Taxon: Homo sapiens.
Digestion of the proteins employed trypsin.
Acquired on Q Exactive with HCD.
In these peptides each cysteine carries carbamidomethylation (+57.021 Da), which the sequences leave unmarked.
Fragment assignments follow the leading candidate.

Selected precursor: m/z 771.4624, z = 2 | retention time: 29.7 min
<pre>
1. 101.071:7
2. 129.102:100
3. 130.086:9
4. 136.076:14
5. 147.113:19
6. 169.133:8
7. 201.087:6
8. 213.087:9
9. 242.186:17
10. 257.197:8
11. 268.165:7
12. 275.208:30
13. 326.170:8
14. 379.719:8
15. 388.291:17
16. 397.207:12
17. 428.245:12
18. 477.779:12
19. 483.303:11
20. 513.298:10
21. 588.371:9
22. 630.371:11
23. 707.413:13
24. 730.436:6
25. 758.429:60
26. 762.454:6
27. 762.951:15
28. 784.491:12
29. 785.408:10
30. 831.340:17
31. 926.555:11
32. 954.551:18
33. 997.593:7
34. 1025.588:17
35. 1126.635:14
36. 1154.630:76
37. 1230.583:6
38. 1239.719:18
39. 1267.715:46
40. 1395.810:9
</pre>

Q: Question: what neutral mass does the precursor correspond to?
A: First m/z − 1.00728, then × 2: 1540.910 Da.

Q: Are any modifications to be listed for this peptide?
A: Nope.

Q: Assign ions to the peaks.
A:
147.113	y1
275.208	y2
388.291	y3
588.371	y5
784.491	y7
483.303	b4
630.371	b5
758.429	b6
379.719	b6 2+
428.245	b7 2+
954.551	b8
477.779	b8 2+
1025.588	b9
513.298	b9 2+
1154.630	b10
1267.715	b11
1395.810	b12
129.102	y1-H2O
130.086	y1-NH3
257.197	y2-H2O
730.436	a6
926.555	a8
997.593	a9
1126.635	a10
1239.719	a11
762.454	parent-H2O 2+
762.951	parent-NH3 2+
201.087	int AE
242.186	int LK
268.165	int PVA
397.207	int PVAE
101.071	immonium Q

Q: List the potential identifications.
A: RNVIFQPVAELKK
Probability correct: 99%